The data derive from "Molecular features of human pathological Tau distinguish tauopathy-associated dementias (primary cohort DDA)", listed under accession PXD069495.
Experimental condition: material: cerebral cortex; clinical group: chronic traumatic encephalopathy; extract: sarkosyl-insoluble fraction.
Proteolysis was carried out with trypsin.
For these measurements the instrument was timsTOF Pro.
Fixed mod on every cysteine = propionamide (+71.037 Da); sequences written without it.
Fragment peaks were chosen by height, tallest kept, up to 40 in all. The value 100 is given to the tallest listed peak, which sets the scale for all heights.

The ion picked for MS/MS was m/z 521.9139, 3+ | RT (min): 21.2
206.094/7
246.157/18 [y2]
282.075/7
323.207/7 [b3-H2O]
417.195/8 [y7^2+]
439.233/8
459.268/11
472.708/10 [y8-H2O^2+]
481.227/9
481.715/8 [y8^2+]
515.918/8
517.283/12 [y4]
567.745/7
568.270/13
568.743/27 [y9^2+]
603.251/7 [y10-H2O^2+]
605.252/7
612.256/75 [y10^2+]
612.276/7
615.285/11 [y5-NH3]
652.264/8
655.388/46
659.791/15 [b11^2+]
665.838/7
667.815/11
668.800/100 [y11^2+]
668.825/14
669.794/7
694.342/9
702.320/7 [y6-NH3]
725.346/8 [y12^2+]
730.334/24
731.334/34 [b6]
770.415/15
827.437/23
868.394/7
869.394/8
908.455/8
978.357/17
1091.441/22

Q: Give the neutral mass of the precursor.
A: 1562.720 Da, calculated as (m/z − 1.00728) × 3.

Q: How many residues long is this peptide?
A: Residues: 13.

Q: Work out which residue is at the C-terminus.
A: Arginine, written R.

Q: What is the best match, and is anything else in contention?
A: NLLSCENSDRDAR
Conf.: 0.99

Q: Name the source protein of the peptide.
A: Glutamate decarboxylase 1 (GAD1, Q99259), residues 75 to 87.

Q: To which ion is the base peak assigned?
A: What appears at m/z 668.800 is y11^2+, namely the last 11 residues (LSCENSDRDAR), charge 2+.

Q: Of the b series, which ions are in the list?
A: b6 and b11.